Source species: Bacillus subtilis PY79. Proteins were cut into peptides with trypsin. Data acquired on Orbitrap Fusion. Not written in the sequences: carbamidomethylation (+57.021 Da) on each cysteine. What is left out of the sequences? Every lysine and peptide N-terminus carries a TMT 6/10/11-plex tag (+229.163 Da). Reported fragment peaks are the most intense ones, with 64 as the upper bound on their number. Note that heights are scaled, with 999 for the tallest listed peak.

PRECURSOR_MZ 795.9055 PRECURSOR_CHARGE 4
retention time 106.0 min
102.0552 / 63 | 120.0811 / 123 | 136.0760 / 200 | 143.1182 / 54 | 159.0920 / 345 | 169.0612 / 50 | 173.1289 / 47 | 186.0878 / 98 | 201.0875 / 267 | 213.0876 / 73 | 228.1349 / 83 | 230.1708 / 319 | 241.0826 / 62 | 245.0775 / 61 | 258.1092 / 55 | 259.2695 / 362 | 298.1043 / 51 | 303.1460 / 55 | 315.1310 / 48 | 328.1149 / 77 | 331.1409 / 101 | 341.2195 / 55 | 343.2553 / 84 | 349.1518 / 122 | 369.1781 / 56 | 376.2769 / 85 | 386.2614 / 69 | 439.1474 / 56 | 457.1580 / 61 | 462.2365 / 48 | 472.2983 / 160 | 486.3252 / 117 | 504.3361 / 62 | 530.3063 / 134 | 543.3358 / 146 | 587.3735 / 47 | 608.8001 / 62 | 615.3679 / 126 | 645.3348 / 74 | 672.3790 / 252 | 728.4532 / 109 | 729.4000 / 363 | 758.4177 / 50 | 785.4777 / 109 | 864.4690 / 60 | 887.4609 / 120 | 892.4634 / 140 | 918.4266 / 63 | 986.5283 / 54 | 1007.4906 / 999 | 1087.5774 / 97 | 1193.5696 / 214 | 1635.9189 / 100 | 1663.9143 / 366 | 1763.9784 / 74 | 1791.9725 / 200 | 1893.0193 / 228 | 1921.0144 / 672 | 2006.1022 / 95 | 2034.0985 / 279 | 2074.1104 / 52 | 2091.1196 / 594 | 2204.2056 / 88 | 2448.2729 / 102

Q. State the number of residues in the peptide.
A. A total of 24 residues.

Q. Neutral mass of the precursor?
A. From (m/z − 1.00728) × 4 we get 3179.593 Da.

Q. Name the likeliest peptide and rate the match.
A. LEAEGYDWIKQELGIEDETVGQEA
Match confidence: 0.99

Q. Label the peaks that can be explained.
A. imm E (102.0552); imm Y (136.0760); imm W (159.0920); internal GQ (186.0878); y2-18 (201.0875); tag ion (230.1708); internal ED (245.0775); internal QE (258.1092); internal GQE (315.1310); b1 (343.2553); b2 (472.2983); internal KQ (486.3252); b3 (543.3358); internal KQE (615.3679); b4 (672.3790); internal IKQE (728.4532); b5 (729.4000); a6 (864.4690); b6 (892.4634); b7 (1007.4906); b8 (1193.5696); a10 (1635.9189); b10 (1663.9143); a11 (1763.9784); b11 (1791.9725); a12 (1893.0193); b12 (1921.0144); a13 (2006.1022); b13 (2034.0985); b14-17 (2074.1104); b14 (2091.1196); b15 (2204.2056); b17 (2448.2729)

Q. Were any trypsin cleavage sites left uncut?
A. Count: 1. Location: after K10.

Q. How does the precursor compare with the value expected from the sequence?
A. Error in ppm: +0.4 (calculated m/z 795.9052).